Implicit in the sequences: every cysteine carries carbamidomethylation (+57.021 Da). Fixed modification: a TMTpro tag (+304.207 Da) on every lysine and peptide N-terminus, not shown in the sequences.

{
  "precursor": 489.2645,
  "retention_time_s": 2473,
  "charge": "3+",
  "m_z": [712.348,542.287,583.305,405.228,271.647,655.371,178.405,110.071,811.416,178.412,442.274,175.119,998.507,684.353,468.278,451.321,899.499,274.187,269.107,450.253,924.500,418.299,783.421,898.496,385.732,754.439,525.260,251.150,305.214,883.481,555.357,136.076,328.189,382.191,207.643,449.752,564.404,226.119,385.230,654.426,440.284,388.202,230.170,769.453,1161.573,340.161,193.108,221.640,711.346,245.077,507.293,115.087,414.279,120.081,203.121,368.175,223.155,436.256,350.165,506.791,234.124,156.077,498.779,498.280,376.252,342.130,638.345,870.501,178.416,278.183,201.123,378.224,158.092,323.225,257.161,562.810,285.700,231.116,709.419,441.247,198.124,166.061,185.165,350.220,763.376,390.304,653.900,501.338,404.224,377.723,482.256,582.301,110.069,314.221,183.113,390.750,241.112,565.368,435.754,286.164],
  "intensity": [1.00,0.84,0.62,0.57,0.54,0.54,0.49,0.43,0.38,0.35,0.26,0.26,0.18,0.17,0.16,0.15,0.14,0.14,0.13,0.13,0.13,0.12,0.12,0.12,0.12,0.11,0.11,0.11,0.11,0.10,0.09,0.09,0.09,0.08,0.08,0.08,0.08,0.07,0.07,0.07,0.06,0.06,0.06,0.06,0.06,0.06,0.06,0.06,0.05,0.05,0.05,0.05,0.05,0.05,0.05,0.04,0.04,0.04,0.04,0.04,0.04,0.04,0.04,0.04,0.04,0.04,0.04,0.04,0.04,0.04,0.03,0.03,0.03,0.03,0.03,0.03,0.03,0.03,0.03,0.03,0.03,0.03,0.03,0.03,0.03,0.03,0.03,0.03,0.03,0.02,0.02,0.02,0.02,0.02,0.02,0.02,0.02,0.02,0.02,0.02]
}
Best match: YDEVLHMVR
Probability: 99%
Theoretical neutral mass: 1464.7720 Da | Mass error: -0.2 ppm | Intensity explained: 64% | Cleavages seen: 8 of 8 | Protein match: Coatomer subunit alpha (COPA, P53621) | Residues: 608-616 | Organism: Homo sapiens | Order not shown by the fragments: none
Ion assignments: b3 = 712.348 | y4 = 542.287 | b2 = 583.305 | y3 = 405.228 | y4²⁺ = 271.647 | y5 = 655.371 | immonium H = 110.071 | b4 = 811.416 | y1 = 175.119 | y8 = 998.507 | a3 = 684.353 | b1 = 468.278 | y2 = 274.187 | internal HM = 269.107 | b5 = 924.500 | a4 = 783.421 | y6 = 754.439 | y4-NH3 = 525.260 | internal LH = 251.150 | cleaved tag = 305.214 | y7 = 883.481 | immonium Y = 136.076 | y5²⁺ = 328.189 | internal LHM = 382.191 | a1 = 440.284 | y3-NH3 = 388.202 | internal DE = 245.077 | internal MV-CO = 203.121 | internal HMV = 368.175 | internal LH-CO = 223.155 | y5-NH3 = 638.345 | y1-NH3 = 158.092 | y2-NH3 = 257.161 | internal MV = 231.116 | internal VLH = 350.220 | y6²⁺ = 377.723 | internal HM-CO = 241.112

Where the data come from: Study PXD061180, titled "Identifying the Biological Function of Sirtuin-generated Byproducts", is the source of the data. Sample source (organism): Homo sapiens. Conditions of this sample: strain: HCT116; material: cell lysate; extract: soluble fraction after 48-58 °C heat gradient; multiplexed treatments: water control, O-acetyl-ADP-ribose, ADP-ribose, nicotinamide, NAD, AMP (1 mM each). Proteolytic enzyme: trypsin. Acquired on Orbitrap Fusion Lumos with HCD.